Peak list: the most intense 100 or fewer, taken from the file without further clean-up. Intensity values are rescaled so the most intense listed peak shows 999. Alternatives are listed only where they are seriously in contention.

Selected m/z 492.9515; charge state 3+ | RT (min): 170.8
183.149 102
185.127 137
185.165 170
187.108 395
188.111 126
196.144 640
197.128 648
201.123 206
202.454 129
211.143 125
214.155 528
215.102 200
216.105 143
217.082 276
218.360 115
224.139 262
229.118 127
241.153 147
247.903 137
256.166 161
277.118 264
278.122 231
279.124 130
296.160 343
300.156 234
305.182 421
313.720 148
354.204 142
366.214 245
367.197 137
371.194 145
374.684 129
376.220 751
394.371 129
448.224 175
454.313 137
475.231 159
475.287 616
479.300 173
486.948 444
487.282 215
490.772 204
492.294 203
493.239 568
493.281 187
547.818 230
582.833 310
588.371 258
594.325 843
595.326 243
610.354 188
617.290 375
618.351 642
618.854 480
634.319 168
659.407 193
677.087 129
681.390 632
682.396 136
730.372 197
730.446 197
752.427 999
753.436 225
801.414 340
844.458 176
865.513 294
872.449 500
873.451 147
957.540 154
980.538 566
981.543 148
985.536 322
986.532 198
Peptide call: QIAALDIAALVAGTK plus a sodium ion in place of a proton (+21.982 Da), site not determined (confidence 0.90)
Species: Chlorobaculum tepidum | Precursor neutral mass: 1475.833 Da
Peak identities:
ion	m/z
IA internal	185.127
a2+	214.155
b2-H2O+	224.139
IAA internal	256.166
b3-NH3+	296.160
y3+	305.182
b4-H2O+	366.214
b4-NH3+	367.197
y4+	376.220
y5+	475.287
b5-H2O+	479.300
p-H2O+++	486.948
p-H2O+++ M+1	487.282
y10++	490.772
y12++	582.833
y6+	588.371
b6-NH3+	617.290
y13++	618.351
y13++ M+1	618.854
b6+	634.319
y7+	659.407
b7-NH3+	730.372
y8+	730.446
b8-NH3+	801.414
b9-NH3+	872.449
b9-NH3+ M+1	873.451
y10+	980.538
y10+ M+1	981.543
b10-NH3+	985.536
b10-NH3+ M+1	986.532

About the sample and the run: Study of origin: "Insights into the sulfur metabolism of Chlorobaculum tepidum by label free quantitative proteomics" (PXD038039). Species sampled: Chlorobaculum tepidum TLS. The sample: material: whole cell lysate; time: 40 hours post incubation. Protease used: trypsin. Fragmentation type: HCD.